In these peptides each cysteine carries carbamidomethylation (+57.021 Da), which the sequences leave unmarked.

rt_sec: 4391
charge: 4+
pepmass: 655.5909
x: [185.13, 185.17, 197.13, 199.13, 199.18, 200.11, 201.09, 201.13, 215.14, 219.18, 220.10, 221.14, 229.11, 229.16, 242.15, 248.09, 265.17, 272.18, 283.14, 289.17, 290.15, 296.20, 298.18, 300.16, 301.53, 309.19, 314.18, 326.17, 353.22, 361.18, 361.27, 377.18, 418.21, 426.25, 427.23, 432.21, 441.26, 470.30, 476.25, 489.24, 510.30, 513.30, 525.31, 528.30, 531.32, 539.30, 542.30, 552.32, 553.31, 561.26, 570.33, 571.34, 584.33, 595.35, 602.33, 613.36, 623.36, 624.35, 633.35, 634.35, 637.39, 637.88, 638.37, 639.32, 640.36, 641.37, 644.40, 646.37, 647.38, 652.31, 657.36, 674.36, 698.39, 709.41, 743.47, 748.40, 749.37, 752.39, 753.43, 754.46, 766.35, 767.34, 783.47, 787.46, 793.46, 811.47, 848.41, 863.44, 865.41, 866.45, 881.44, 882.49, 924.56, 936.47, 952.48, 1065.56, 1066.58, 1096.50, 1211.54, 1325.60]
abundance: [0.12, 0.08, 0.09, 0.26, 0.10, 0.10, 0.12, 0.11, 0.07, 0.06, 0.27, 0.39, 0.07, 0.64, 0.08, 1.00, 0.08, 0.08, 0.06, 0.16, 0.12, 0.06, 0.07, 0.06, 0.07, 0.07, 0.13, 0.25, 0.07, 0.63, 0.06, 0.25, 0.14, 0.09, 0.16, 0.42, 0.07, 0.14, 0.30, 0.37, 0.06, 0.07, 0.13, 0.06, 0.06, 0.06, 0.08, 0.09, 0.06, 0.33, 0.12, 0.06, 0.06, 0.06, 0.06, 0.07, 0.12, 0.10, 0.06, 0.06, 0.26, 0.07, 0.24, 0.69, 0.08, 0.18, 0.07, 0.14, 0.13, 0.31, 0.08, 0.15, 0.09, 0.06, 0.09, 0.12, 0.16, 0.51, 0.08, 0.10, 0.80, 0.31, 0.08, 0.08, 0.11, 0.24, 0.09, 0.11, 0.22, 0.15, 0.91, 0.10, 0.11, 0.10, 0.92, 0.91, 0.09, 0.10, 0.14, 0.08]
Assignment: IGIASQALGIAQTALDCAVNYAENR (prob. 99%)
Mass error: +8.5 ppm
Bonds covered: 14 of 24
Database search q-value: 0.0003
Protein's organism: Homo sapiens
Peak identities: y2 289.17, y3 418.21, y4 489.24, y5 652.31, y6 766.35, y7 865.41, y8 936.47, y9 1096.50, y10 1211.54, y15++ 848.41, b6 570.33, b7 641.37, b8 754.46, b9 811.47, b10 924.56, y3-NH3++ 201.09, b6-H2O 552.32, b6-NH3 553.31, b7-H2O 623.36, b9-H2O 793.46

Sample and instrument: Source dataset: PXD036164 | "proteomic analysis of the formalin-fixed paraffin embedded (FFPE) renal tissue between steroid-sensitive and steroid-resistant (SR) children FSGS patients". Sample: Homo sapiens. Sample conditions: material: kidney biopsy, formalin-fixed paraffin-embedded; clinical group: focal segmental glomerulosclerosis (children). Peptides were generated by digestion with trypsin. The peptide ions were fragmented by HCD; the mass spectrometer was Q Exactive HF.